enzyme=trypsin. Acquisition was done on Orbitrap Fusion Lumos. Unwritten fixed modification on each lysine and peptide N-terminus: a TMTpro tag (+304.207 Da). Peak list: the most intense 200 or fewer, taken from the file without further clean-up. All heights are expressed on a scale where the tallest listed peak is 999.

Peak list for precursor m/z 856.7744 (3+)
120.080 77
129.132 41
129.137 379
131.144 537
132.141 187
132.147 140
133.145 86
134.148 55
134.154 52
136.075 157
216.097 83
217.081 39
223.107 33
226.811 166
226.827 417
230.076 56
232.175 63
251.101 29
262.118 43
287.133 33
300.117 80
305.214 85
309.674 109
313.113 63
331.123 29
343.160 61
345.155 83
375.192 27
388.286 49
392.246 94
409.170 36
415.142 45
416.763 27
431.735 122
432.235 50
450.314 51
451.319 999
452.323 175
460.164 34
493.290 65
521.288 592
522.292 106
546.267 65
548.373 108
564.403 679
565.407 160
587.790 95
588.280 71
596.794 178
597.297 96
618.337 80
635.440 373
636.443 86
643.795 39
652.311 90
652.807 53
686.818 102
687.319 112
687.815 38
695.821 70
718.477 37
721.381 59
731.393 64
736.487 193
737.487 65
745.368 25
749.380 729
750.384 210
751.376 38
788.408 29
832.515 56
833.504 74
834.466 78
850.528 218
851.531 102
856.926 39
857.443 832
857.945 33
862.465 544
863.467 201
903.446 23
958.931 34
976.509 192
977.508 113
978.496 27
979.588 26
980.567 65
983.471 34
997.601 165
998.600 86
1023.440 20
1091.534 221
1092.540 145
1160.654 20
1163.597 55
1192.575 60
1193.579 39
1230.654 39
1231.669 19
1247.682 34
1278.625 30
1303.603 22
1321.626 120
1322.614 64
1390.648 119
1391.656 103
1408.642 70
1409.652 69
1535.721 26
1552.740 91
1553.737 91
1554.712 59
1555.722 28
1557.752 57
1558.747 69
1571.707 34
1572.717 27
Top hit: SEPMLNDTESYFNTAIK (99%)
Calculated mass: 2567.3075 Da | Bond coverage: 16 of 16 | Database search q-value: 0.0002 | Order taken from the database: none
What each peak is: y1 451.319, b4 749.380, y2 564.403, b2 521.288, b5 862.465, reporter ion 131.144, reporter ion 129.137, y3 635.440, b7 1091.534, y5 850.528, b4 13C 750.384, b5 13C 863.467, y4 736.487, b6 976.509, reporter ion 132.141, y1 13C 452.323, y6 997.601, y2 13C 565.407, Y immonium 136.075, b7 13C 1092.540, reporter ion 132.147, b9 1321.626, b10-H2O 1390.648, b6 13C 977.508, b2 13C 522.292, b10-H2O 13C 1391.656, y5 13C 851.531, b1 392.246, reporter ion 133.145, y3 13C 636.443, y6 13C 998.600, tag ion 305.214, internal NT 216.097, b3 618.337, a5 834.466, F immonium 120.080, y5-NH3 833.504, b10 1408.642, b10 13C 1409.652, y6-NH3 980.567, a2 493.290, y4 13C 737.487, internal NDT-H2O 313.113, internal LND 343.160, b8 1192.575, a4 721.381, y5-H2O 832.515, internal ND 230.076, reporter ion 134.148, reporter ion 134.154, internal FN 262.118, reporter ion 129.132, b8 13C 1193.579, internal DT 217.081, y8-NH3 1230.654, y4-H2O 718.477, internal NDTE 460.164, b11 1571.707, y8 1247.682, internal SY-CO 223.107, internal NTA 287.133, internal SY 251.101, internal NDT 331.123, b11 13C 1572.717, y5-H2O 2+ 416.763, y6-H2O 979.588, b9-H2O 1303.603, y7 1160.654